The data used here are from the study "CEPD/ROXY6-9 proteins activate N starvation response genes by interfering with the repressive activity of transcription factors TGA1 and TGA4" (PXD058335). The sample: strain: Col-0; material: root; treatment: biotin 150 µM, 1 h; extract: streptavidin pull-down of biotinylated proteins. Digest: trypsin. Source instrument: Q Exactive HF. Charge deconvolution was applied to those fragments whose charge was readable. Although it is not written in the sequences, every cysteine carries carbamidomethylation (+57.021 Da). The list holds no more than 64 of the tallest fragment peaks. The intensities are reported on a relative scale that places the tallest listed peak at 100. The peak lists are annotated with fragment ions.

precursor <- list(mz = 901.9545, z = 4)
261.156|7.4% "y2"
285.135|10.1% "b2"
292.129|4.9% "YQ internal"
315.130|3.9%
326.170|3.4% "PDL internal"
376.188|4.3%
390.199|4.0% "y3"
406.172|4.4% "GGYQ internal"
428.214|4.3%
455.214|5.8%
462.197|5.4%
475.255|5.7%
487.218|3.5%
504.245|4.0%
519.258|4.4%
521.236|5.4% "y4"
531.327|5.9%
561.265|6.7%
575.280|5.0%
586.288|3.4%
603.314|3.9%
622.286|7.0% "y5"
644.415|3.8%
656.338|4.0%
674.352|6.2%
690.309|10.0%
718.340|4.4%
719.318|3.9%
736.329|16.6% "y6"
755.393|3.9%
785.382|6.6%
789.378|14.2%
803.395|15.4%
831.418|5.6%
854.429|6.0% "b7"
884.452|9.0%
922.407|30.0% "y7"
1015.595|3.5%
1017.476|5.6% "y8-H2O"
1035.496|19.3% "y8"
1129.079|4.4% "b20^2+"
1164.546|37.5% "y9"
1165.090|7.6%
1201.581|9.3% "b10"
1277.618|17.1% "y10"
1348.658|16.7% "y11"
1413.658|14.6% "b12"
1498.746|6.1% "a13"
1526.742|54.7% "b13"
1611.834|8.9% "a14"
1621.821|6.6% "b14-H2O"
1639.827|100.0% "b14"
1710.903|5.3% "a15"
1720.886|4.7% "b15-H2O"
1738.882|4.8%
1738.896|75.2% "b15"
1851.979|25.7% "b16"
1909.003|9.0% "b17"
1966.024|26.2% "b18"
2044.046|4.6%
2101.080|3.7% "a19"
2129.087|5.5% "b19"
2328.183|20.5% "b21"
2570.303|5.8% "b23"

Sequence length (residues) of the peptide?
The peptide has 31 residues.

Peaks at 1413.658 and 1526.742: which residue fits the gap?
The gap amounts to 113.084; the matching residue is leucine or isoleucine (L/I) at residue mass 113.084.

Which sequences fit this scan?
FHSVVFHPSYPDLLVIGGYQAIELWNTMENK
P(correct): 99%
Also possible: none

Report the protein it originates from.
Transcriptional corepressor LEUNIG_HOMOLOG (LUH, O48847), residues 721 to 751; the same sequence is also encoded elsewhere (other genes: 3).

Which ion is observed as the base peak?
m/z 1639.827 = b14; the first 14 residues (FHSVVFHPSYPDLL), charge 1+.